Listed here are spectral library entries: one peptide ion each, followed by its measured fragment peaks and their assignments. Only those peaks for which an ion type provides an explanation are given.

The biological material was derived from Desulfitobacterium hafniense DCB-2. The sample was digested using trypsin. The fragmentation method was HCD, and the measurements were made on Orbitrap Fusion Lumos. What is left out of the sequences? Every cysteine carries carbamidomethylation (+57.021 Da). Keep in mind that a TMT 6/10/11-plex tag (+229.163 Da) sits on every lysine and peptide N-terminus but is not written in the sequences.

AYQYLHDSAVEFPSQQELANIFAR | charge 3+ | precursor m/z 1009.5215
110.072,53% <immonium H>
120.082,8% <immonium F>
136.077,20% <immonium Y>
175.120,19% <y1+>
230.172,32% <tag ion>
253.095,26% <int. HD>
299.174,5% <int. LAN>
301.210,9% <b1+>
313.153,7% <int. PSQ>
322.117,7% <int. HDS-H2O>
340.128,10% <int. HDS>
393.228,12% <y3+>
411.166,9% <int. HDSA>
441.213,11% <int. PSQQ>
464.275,15% <b2+>
503.276,19% <b6++>
560.790,66% <b7++>
564.340,11% <a3+>
570.255,7% <int. PSQQE>
592.335,62% <b3+>
595.301,26% <b8-H2O++>
604.306,44% <b8++>
620.357,6% <y5+>
630.820,23% <b9-H2O++>
639.825,23% <b9++>
689.361,5% <b10++>
691.394,19% <y6+>
727.404,19% <a4+>
753.878,7% <b11++>
754.383,9% <b11++ M+1>
755.399,100% <b4+>
804.478,20% <y7+>
840.489,14% <a5+>
868.484,99% <b5+>
933.523,15% <y8+>
1005.544,9% <b6+>
1044.554,6% <y9-NH3+>
1061.582,16% <y9+>
1120.571,12% <b7+>
1172.617,8% <y10-NH3+>
1207.605,8% <b8+>
1276.671,17% <y11+>
1373.726,66% <y12+>
1520.797,17% <y13+>
1649.840,7% <y14+>
1650.842,11% <y14+ M+1>
Match confidence: 0.99

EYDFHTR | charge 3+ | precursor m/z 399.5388
102.056,4% <immonium E>
110.073,94% <immonium H>
112.088,3% <immonium R-NH3>
120.082,100% <immonium F>
136.077,55% <immonium Y>
157.110,3% <y1-H2O+>
158.095,15% <y1-NH3+>
175.121,54% <y1+>
198.114,27% <y3-H2O++>
207.119,46% <y3++>
221.106,3% <int. HT-H2O>
230.173,47% <tag ion>
239.117,13% <int. HT>
257.143,7% <int. FH-CO>
258.160,7% <y2-H2O+>
259.144,12% <y2-NH3+>
276.170,87% <y2+>
280.655,3% <y4++>
285.139,17% <int. FH>
331.223,38% <a1+>
359.218,83% <b1+>
395.220,8% <y3-H2O+>
396.204,6% <y3-NH3+>
413.231,40% <y3+>
494.288,13% <a2+>
522.284,20% <b2+>
560.302,7% <y4+>
637.312,42% <b3+>
Match confidence: 0.99